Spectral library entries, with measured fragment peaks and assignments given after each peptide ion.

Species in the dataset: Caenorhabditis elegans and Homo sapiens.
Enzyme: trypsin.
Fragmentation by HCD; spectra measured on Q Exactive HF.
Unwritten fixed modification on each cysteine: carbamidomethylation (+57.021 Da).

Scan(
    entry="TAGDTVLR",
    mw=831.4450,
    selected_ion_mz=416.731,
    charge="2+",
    data=[(60.045, 3.90), (60.056, 4.66), (70.066, 14.92), (72.081, 32.08, "imm(V)"), (74.061, 38.84, "a1"), (84.045, 13.70), (84.081, 23.35), (86.091, 2.92), (86.097, 61.72, "imm(L/I)"), (87.056, 11.07), (88.040, 5.71, "imm(D)"), (100.076, 5.60), (101.072, 18.46, "internal AG-CO"), (102.056, 10.22), (110.072, 10.61), (112.087, 2.32, "imm(R-NH3)"), (115.051, 2.56), (115.087, 5.03), (116.071, 2.51), (120.081, 4.84), (127.087, 5.18), (129.066, 7.86, "internal AG"), (129.103, 34.91), (130.087, 14.22), (132.077, 5.55), (133.061, 2.82), (136.039, 3.73), (136.076, 3.97), (140.071, 3.04), (143.081, 5.73), (143.118, 3.98), (145.097, 100.00, "a2"), (147.113, 25.73), (154.050, 14.18), (155.081, 3.63, "b2-H2O"), (157.097, 5.95), (157.132, 2.55), (158.092, 5.80, "y1-NH3"), (159.076, 4.17), (169.133, 4.63), (171.077, 6.17), (171.112, 5.43), (173.092, 39.62, "b2"), (173.129, 11.32, "internal TV-CO"), (175.119, 49.07, "y1"), (176.092, 3.63), (183.112, 3.87, "internal TV-H2O"), (185.092, 4.38), (185.128, 4.20), (187.072, 2.94), (187.108, 4.43), (197.129, 3.00), (199.180, 2.39), (200.037, 2.81), (201.123, 11.80, "internal TV"), (203.103, 6.87), (204.135, 4.79), (209.056, 2.77), (209.092, 3.12), (210.055, 4.16), (212.103, 2.69, "b3-H2O"), (215.139, 9.13), (216.123, 10.10), (218.048, 3.14), (223.155, 4.23), (226.082, 4.26), (226.119, 8.75), (229.116, 2.85), (230.114, 2.53, "b3"), (231.097, 2.41), (235.075, 6.51), (242.150, 3.85), (243.108, 5.05), (243.136, 5.29), (244.130, 7.51), (246.181, 2.79), (248.160, 4.79), (258.145, 2.94), (261.156, 14.76), (271.140, 6.10), (271.176, 7.27, "y2-NH3"), (274.104, 4.70, "internal GDT"), (283.140, 5.45), (288.203, 7.76, "y2"), (301.152, 3.71), (318.177, 15.67), (327.166, 2.84), (369.224, 29.03), (373.172, 2.94, "internal GDTV"), (373.220, 2.31), (382.207, 2.45), (387.270, 2.78, "y3"), (399.237, 2.96), (400.222, 2.31), (444.283, 3.08), (488.319, 27.59, "y4"), (603.346, 11.82, "y5"), (643.352, 2.27), (660.369, 50.15, "y6"), (731.409, 12.54, "y7")]
)
Certainty: 99%

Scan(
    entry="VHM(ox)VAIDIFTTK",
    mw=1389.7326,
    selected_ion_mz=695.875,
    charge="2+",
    data=[(101.071, 5.77), (102.056, 10.25), (110.072, 45.83, "imm(H)"), (110.080, 2.57), (112.087, 2.49), (120.081, 25.02, "imm(F)"), (127.087, 4.49), (129.102, 15.81, "y1-H2O"), (130.051, 2.62), (130.087, 10.14, "y1-NH3"), (136.076, 12.43), (138.066, 2.58), (141.102, 2.73), (143.118, 2.71), (147.076, 4.39), (147.113, 21.52, "y1"), (157.109, 2.35), (164.118, 5.47), (166.061, 52.69), (169.097, 4.72), (171.076, 2.71), (175.120, 10.11), (185.092, 3.86), (193.108, 2.48), (199.180, 5.22), (201.124, 3.65, "internal ID-CO"), (204.076, 3.01), (209.140, 20.92, "a2"), (211.144, 2.58), (213.087, 2.48), (219.116, 3.74, "internal M(ox)V-CO"), (220.108, 33.25), (221.104, 7.29), (223.155, 3.06), (227.175, 3.74), (229.120, 2.48, "internal ID"), (230.150, 4.43, "y2-H2O"), (232.140, 3.07), (237.135, 100.00, "b2"), (247.111, 3.75, "internal M(ox)V"), (248.161, 19.07, "y2"), (249.123, 2.77, "internal FT"), (251.150, 3.71), (253.093, 9.88), (258.107, 2.81), (261.159, 2.41, "internal IF"), (283.140, 6.29), (285.100, 7.10, "internal HM(ox)"), (300.155, 4.77, "internal AID"), (302.160, 3.53), (304.164, 3.01), (313.097, 4.62), (318.151, 7.57, "internal M(ox)VA"), (320.172, 23.25, "b3-CH4SO"), (349.208, 18.70, "y3"), (366.172, 5.44), (368.230, 2.42), (384.170, 29.86, "b3"), (385.245, 2.42), (396.225, 3.85), (399.225, 3.77, "internal VAID"), (413.238, 2.73, "internal AIDI"), (430.243, 4.06), (446.273, 3.15), (478.264, 2.32, "y4-H2O"), (482.262, 3.42), (483.242, 6.08, "b4"), (496.279, 17.21, "y4"), (512.309, 2.45), (516.776, 3.31), (546.262, 4.40), (554.275, 5.27, "b5"), (595.340, 2.49), (609.350, 19.74), (610.336, 4.32), (614.341, 19.49, "y11-CH4SO++"), (619.324, 4.00), (637.333, 2.83, "y11-H2O++"), (646.341, 20.15, "y11++"), (663.879, 3.25, "prec-CH4SO++"), (667.358, 3.52, "b6"), (681.852, 4.03), (683.317, 3.90), (722.421, 8.45), (724.389, 7.20, "y6"), (742.425, 2.33), (782.390, 6.26, "b7"), (796.404, 4.46), (809.490, 3.71), (837.463, 6.49, "y7"), (859.474, 4.50), (895.463, 4.25, "b8"), (908.511, 14.33, "y8"), (909.503, 2.97), (989.567, 2.61, "y9-H2O"), (1007.582, 16.81, "y9"), (1090.613, 24.39, "y10-CH4SO"), (1154.615, 11.98, "y10"), (1155.599, 3.06), (1225.631, 4.46)]
)
Certainty: 99%

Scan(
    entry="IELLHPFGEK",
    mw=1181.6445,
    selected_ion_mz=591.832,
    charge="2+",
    data=[(84.045, 4.34, "imm(E-H2O)"), (84.082, 11.78, "imm(K-NH3)"), (86.097, 100.00, "imm(L/I)"), (86.106, 1.82), (101.071, 3.45), (102.055, 8.35, "imm(E)"), (104.054, 5.20), (110.072, 32.52, "imm(H)"), (110.080, 1.81), (112.087, 1.65), (120.081, 15.38, "imm(F)"), (127.086, 2.19), (129.102, 18.46, "y1-H2O"), (130.066, 1.88), (130.087, 11.93, "y1-NH3"), (133.061, 1.62), (136.076, 9.64), (141.103, 2.79), (143.118, 2.80), (147.113, 20.89, "y1"), (152.057, 2.56), (157.133, 2.71), (166.061, 1.57), (169.097, 2.33), (169.134, 2.74), (171.113, 2.64), (172.115, 3.55), (173.092, 2.08), (173.129, 2.21), (175.087, 1.70), (175.120, 8.26), (178.135, 2.37), (183.149, 1.80), (185.128, 1.65), (185.165, 2.49), (187.107, 3.76), (187.144, 2.82), (197.129, 5.14), (199.180, 8.71, "internal LL-CO"), (201.123, 4.10), (203.121, 1.63), (215.139, 47.63, "a2"), (217.081, 1.67), (217.136, 12.50), (223.155, 3.37, "internal LH-CO"), (227.175, 3.09, "internal LL"), (228.134, 1.55), (234.125, 1.97), (235.120, 6.77, "internal HP"), (240.135, 3.39), (243.134, 64.94, "b2"), (244.165, 2.10), (245.130, 7.45, "internal PF"), (249.160, 1.71), (251.151, 5.87, "internal LH"), (258.146, 5.20, "y2-H2O"), (275.173, 1.57), (276.158, 2.99, "y2"), (294.182, 2.64), (299.161, 1.70), (302.153, 6.88, "internal PFG"), (302.714, 3.41), (333.177, 12.98, "y3"), (334.139, 1.86, "internal FGE"), (356.218, 17.82, "b3"), (357.682, 10.49, "y6++"), (364.177, 7.19), (364.234, 10.17, "internal LLH"), (403.196, 2.68), (414.230, 1.64, "y7++"), (431.191, 9.29, "internal PFGE"), (447.272, 2.44), (449.206, 2.75), (470.767, 4.29, "y8++"), (475.266, 2.25), (480.244, 12.93, "y4"), (490.226, 1.76), (491.248, 1.83), (493.277, 5.32, "internal ELLH"), (526.279, 7.28, "y9-H2O++"), (535.286, 3.71, "y9++"), (559.286, 5.32, "y5-H2O"), (568.256, 3.68), (576.817, 1.97), (577.299, 64.26, "y5"), (577.405, 2.88), (578.289, 6.52), (606.359, 2.33, "b5"), (696.346, 10.57, "y6-H2O"), (714.358, 16.99, "y6"), (715.403, 2.10), (794.420, 2.13), (827.450, 9.01, "y7"), (831.372, 1.95), (839.434, 1.59), (923.458, 2.09), (937.503, 2.57), (940.525, 14.16, "y8"), (1051.552, 2.80, "y9-H2O"), (1069.566, 8.52, "y9")]
)
Certainty: 99%

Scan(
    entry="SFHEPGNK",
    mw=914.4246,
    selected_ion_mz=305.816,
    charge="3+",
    data=[(70.029, 14.83), (70.066, 75.12, "imm(P)"), (72.082, 28.15), (73.064, 7.23), (74.061, 16.08, "y1++"), (84.045, 38.11, "imm(E-H2O)"), (84.081, 77.39, "imm(K-NH3)"), (86.097, 61.04), (87.055, 10.65, "imm(N)"), (87.080, 5.81), (88.040, 13.84), (88.051, 13.42), (99.092, 5.79), (100.076, 16.54), (101.072, 15.37), (101.107, 6.56, "imm(K)"), (102.055, 38.88, "imm(E)"), (102.066, 6.20), (102.092, 11.44), (104.053, 11.66), (110.072, 98.95, "imm(H)"), (112.087, 11.52), (114.055, 7.80), (115.087, 9.86), (116.071, 5.82), (116.082, 16.45), (118.086, 17.41), (120.081, 65.63, "imm(F)"), (127.086, 5.56), (127.098, 6.54), (128.082, 7.15), (129.102, 100.00, "y1-H2O"), (130.087, 49.60, "y1-NH3"), (131.081, 6.56, "y2++"), (131.094, 11.91), (134.060, 5.28), (136.076, 22.90), (138.066, 6.37), (141.102, 7.07), (147.113, 71.53, "y1"), (152.071, 16.46), (155.081, 10.11), (157.096, 5.84), (158.092, 15.08), (159.076, 6.86), (159.099, 9.62), (162.091, 5.29), (166.061, 19.23), (171.088, 20.37), (172.071, 10.03), (173.092, 6.12), (174.069, 12.73), (175.119, 83.39), (180.063, 6.42), (181.096, 5.95), (183.148, 10.00), (187.107, 5.47), (187.144, 15.80), (207.113, 29.36, "a2"), (209.089, 16.42), (210.047, 5.52), (212.117, 5.78), (226.119, 25.54), (228.171, 15.88), (230.124, 6.06), (231.132, 11.93), (235.107, 7.90, "b2"), (239.112, 9.82), (243.146, 18.92, "y2-H2O"), (244.129, 6.52, "y2-NH3"), (247.108, 5.13), (248.158, 5.43), (249.097, 12.17), (249.146, 23.09), (251.149, 7.00), (257.138, 13.64), (259.164, 5.77), (261.157, 14.09, "y2"), (262.140, 18.87), (267.108, 26.42), (269.123, 6.37, "internal PGN"), (272.172, 7.06), (283.140, 8.45), (285.134, 52.06), (288.144, 6.16), (289.134, 21.73), (297.136, 6.33), (318.178, 18.83, "y3"), (323.160, 28.44), (323.657, 6.79), (341.170, 29.55, "y6++"), (354.157, 16.13, "b3-H2O"), (372.166, 18.90, "b3"), (400.230, 26.63), (405.696, 7.72, "y7-H2O++"), (414.176, 19.57, "internal FHE"), (415.231, 28.12, "y4"), (497.281, 6.13), (526.262, 16.41, "y5-H2O"), (544.272, 5.93, "y5")]
)
Certainty: 99%

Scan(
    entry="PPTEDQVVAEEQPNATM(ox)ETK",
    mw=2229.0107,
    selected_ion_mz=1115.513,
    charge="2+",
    data=[(185.092, 3.02), (195.113, 3.24, "b2"), (199.108, 3.91, "internal PT"), (201.124, 3.05), (210.059, 5.01), (212.104, 5.11, "internal PN"), (213.087, 3.17), (231.136, 2.79, "y2-NH3"), (244.167, 3.04), (248.160, 15.31, "y2"), (258.109, 4.39, "internal EQ"), (270.143, 4.90), (277.086, 3.66, "internal M(ox)E"), (283.143, 3.76, "internal PNA"), (284.127, 2.94), (296.160, 7.11, "b3"), (310.138, 3.31), (312.050, 6.83), (330.061, 5.67), (339.165, 3.22), (359.192, 6.39, "y3-H2O"), (366.177, 5.08), (377.201, 7.18, "y3"), (378.138, 4.39), (384.186, 5.00, "internal PNAT"), (407.191, 3.11, "b4-H2O"), (425.206, 15.93, "b4"), (429.205, 3.16), (442.236, 3.77), (443.175, 6.50, "internal PTED"), (457.201, 4.13), (460.243, 9.87, "y4-CH4SO"), (472.221, 2.94), (524.237, 10.42, "y4"), (540.230, 34.30, "b5"), (557.257, 5.30), (561.291, 11.35, "y5-CH4SO"), (571.232, 4.44, "internal PTEDQ"), (625.289, 16.47, "y5"), (632.322, 8.50, "y6-CH4SO"), (642.305, 3.36), (650.274, 7.77, "b6-H2O"), (660.270, 3.84, "internal PNATM(ox)E"), (668.288, 20.01, "b6"), (670.306, 3.88, "internal PTEDQV"), (684.368, 3.66), (696.324, 8.15, "y6"), (739.364, 16.63, "a7"), (755.389, 3.36), (761.388, 3.73), (767.360, 34.67, "b7"), (769.372, 3.93), (803.371, 5.83), (822.425, 3.74), (826.393, 3.81), (838.426, 5.21, "a8"), (843.420, 26.81, "y8-CH4SO"), (848.410, 4.44, "b8-H2O"), (866.428, 31.40, "b8"), (889.414, 5.92, "y8-H2O"), (907.418, 34.30, "y8"), (937.463, 20.00, "b9"), (1017.465, 3.99, "y9-H2O"), (1018.442, 8.18, "y18++"), (1034.450, 5.05), (1035.483, 3.45, "y9"), (1040.486, 5.69), (1041.004, 4.46), (1051.479, 17.97), (1065.559, 5.24), (1066.527, 14.27), (1067.506, 5.33), (1074.515, 14.26), (1075.000, 11.22), (1083.515, 100.00, "prec-CH4SO++"), (1097.497, 8.32), (1100.518, 7.52, "y10-CH4SO"), (1106.500, 7.70, "prec-H2O++"), (1164.503, 4.57, "y10"), (1195.544, 13.23, "b11"), (1212.591, 5.94), (1229.541, 4.58), (1293.546, 8.07, "y11"), (1300.603, 15.95, "y12-CH4SO"), (1305.575, 4.86, "b12-H2O"), (1323.613, 29.10, "b12"), (1364.604, 17.09, "y12"), (1399.689, 13.66), (1463.671, 15.26, "y13"), (1498.719, 4.74), (1523.758, 4.03), (1534.710, 4.64, "b14"), (1591.737, 3.54), (1690.793, 3.82, "y15"), (1741.816, 3.50, "y16-CH4SO"), (1852.134, 3.57)]
)
Certainty: 99%

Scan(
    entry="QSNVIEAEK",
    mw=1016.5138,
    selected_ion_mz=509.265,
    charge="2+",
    data=[(72.081, 79.35, "imm(V)"), (74.061, 15.08), (84.045, 31.84, "imm(E-H2O)"), (84.081, 52.78, "imm(K-NH3)"), (86.097, 81.05, "imm(L/I)"), (87.056, 20.35, "imm(N)"), (88.040, 18.21), (98.061, 7.76), (100.077, 6.91), (101.071, 36.06, "a1"), (101.108, 8.36, "imm(K)"), (102.055, 27.71, "imm(E)"), (110.072, 100.00), (112.087, 7.24), (115.087, 10.99), (120.081, 20.98), (126.055, 7.73), (127.087, 15.04), (128.083, 8.09), (129.066, 9.94), (129.103, 87.30, "y1-H2O"), (130.087, 47.02, "y1-NH3"), (136.076, 18.77), (141.066, 7.52), (141.102, 10.77), (143.082, 13.12), (147.113, 91.89, "y1"), (155.081, 36.13), (158.093, 10.53), (159.077, 10.99), (169.098, 16.58), (169.134, 9.82), (170.093, 9.28), (171.077, 26.42), (173.092, 11.85), (173.129, 7.24), (175.119, 44.53), (181.062, 6.74), (183.077, 7.54), (183.113, 13.57), (185.164, 14.14), (186.124, 16.99), (187.072, 12.77), (187.108, 7.42), (187.144, 10.78), (188.103, 8.04, "a2"), (197.127, 13.49), (198.088, 13.09, "b2-H2O"), (199.072, 23.06, "b2-NH3"), (200.140, 32.15), (201.087, 11.74), (201.124, 6.54), (202.083, 8.50), (203.103, 15.62), (204.135, 8.33), (214.119, 10.28), (215.140, 19.70), (216.099, 10.16, "b2"), (225.097, 8.06), (226.120, 8.63), (226.155, 9.77), (228.134, 11.16), (231.098, 11.54), (235.120, 18.85), (240.134, 10.50), (243.135, 9.14), (248.161, 10.00), (254.150, 8.43), (257.141, 15.48), (258.146, 33.18, "y2-H2O"), (276.155, 22.09, "y2"), (285.135, 18.40), (292.140, 6.70), (294.182, 18.93), (295.105, 18.57), (295.182, 21.84), (312.130, 11.25, "b3-H2O"), (313.115, 35.06, "b3-NH3"), (314.172, 7.42, "internal IEA"), (342.159, 8.21), (347.193, 39.31, "y3"), (367.161, 18.73), (383.204, 8.95), (384.189, 24.96), (411.197, 18.03, "b4-H2O"), (412.181, 15.58, "b4-NH3"), (416.142, 7.30), (458.225, 17.02, "y4-H2O"), (476.234, 41.36, "y4"), (480.245, 7.95), (491.258, 8.65), (500.259, 34.45, "prec-H2O++"), (524.282, 9.89, "b5-H2O"), (589.321, 46.04, "y5"), (647.302, 8.23), (653.325, 17.29, "b6-H2O"), (688.387, 10.19, "y6"), (763.386, 11.01), (790.357, 9.74), (802.428, 11.79, "y7")]
)
Certainty: 99%